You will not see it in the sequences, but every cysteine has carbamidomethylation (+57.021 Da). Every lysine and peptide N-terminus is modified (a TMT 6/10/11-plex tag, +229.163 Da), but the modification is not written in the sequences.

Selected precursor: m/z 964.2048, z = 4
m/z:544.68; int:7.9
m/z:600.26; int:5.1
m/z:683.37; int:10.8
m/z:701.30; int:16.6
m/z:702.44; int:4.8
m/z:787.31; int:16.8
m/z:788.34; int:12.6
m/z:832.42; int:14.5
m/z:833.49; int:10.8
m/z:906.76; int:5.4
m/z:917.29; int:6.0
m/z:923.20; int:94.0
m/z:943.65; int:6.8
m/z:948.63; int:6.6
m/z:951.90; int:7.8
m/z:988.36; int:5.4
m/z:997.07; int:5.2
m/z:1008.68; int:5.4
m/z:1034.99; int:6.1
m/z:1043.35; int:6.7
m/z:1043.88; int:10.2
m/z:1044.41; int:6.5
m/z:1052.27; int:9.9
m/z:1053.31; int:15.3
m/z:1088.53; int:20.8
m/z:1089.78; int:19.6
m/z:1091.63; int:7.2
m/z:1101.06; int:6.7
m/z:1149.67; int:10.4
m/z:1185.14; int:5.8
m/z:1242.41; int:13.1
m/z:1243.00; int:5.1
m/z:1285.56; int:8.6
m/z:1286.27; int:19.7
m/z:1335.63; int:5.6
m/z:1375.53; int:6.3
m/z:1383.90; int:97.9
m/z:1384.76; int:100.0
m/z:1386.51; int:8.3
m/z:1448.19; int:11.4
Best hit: LDAATMQQPVSDADIQSYYDQHQDQFTQPQR
Reliability: tentative
Also possible: LDAATMQQPVSDADLQSYYDQHQDQFTQPQR (tentative)
These differ only by I and L, which have the same mass.
Peak assignments (first sequence): 1034.99: y_16++ | 1091.63: y_17++ | 1242.41: y_20++ | 1383.90: y_23++ | 923.20: y_23+++ | 600.26: b_4 | 701.30: b_5 | 832.42: b_6 | 1088.53: b_8 | 683.37: b_5-H2O | 948.63: b_16-H2O++ | 1285.56: y_21++ or b_21++ | 702.44: b_5 isotope

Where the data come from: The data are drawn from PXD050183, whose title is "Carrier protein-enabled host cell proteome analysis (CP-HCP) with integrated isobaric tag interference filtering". The sample analysed here came from Escherichia coli. The sample: strain: DH5-alpha; material: cell lysate digest; medium: LB broth. Cleaved with trypsin. Instrument: Orbitrap Fusion, CID. Fragment masses are of low resolution, good to about 0.5 m/z.